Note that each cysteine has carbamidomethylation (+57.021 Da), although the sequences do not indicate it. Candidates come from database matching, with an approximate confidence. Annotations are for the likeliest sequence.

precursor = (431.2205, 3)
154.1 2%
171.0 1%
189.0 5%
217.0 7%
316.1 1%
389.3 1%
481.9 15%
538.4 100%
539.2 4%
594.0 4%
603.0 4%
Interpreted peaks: 481.9 y8++; 538.4 y9++ +L; 603.0 y10++ +E; 217.0 b2+ +SE; 594.0 y10-H2O++; 189.0 a2+
Shortlist:
1. SELDSVTRQEK	probable, 90%
Elemental formula: C52H90N16O22
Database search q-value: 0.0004
Protein: Uridine phosphorylase (deoD, Q601A5)
Species: Mesomycoplasma hyopneumoniae
Measured neutral mass: 1290.640 Da

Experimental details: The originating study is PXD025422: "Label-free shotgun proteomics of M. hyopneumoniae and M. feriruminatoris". Organisms in this study: Mesomycoplasma hyopneumoniae 232 and Mycoplasma feriruminatoris. Digestion of the proteins employed trypsin. Instrument: LTQ Orbitrap Velos; fragmentation: CID. The fragment scans are low resolution (about ±0.5 m/z).